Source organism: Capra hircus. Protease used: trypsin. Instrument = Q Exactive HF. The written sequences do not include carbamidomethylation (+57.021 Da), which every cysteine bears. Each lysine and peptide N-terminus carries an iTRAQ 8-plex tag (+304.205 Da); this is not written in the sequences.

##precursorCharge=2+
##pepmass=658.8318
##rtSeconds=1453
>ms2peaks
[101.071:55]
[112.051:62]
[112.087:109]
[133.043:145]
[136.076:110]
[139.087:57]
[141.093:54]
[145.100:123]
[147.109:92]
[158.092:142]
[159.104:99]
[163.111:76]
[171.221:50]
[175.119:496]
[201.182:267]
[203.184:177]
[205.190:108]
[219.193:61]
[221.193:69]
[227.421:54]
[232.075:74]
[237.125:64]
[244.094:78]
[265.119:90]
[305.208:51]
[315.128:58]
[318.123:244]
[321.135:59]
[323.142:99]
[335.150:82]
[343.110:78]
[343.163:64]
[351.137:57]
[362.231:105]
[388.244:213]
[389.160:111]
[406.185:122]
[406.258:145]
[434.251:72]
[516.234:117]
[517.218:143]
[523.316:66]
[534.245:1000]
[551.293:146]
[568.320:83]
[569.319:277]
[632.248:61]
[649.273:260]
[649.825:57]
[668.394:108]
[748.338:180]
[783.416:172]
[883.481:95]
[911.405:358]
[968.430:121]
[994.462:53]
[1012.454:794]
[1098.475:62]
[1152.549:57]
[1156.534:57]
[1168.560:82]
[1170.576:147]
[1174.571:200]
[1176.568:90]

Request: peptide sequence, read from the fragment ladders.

With a charge of 2+, the precursor at m/z 658.8318 amounts to 1315.649 Da as a neutral molecule.

y series, C-terminal end first, starting from the mass of water plus a proton (19.018):
y1 175.119: +156.101 = R
y2 335.150: +160.031 = C(+57.02)
y3 406.185: +71.035 = A
y4 534.245: +128.060 = Q
y5 649.273: +115.028 = D
y6 748.338: +99.065 = V
y7 911.405: +163.067 = Y
How far from the last y ion to MH+? 405.25 = T with the terminal +304.21

b ladder as read from the N-terminus, with a proton (1.007) as the base:
b1 406.258: +405.251 = T with the terminal +304.21
b2 569.319: +163.061 = Y
b3 668.394: +99.075 = V
b4 783.416: +115.022 = D

TYVDQACR matches; calculated mass 1315.650 Da.

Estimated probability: 0.99
Annotated peaks: 101.071 is imm Q, 112.087 is imm R-NH3, 133.043 is imm C(cam), 136.076 is imm Y, 158.092 is y_1-NH3, 175.119 is y_1, 232.075 is int. AC, 244.094 is int. DQ, 315.128 is int. DQA, 318.123 is y_2-NH3, 335.150 is y_2, 343.163 is int. VDQ, 389.160 is y_3-NH3, 406.185 is y_3, 406.258 is b_1, 516.234 is y_4-H2O, 517.218 is y_4-NH3, 534.245 is y_4, 569.319 is b_2, 632.248 is y_5-NH3, 649.273 is y_5, 649.825 is precursor-H2O^2, 668.394 is b_3, 748.338 is y_6, 783.416 is b_4, 911.405 is y_7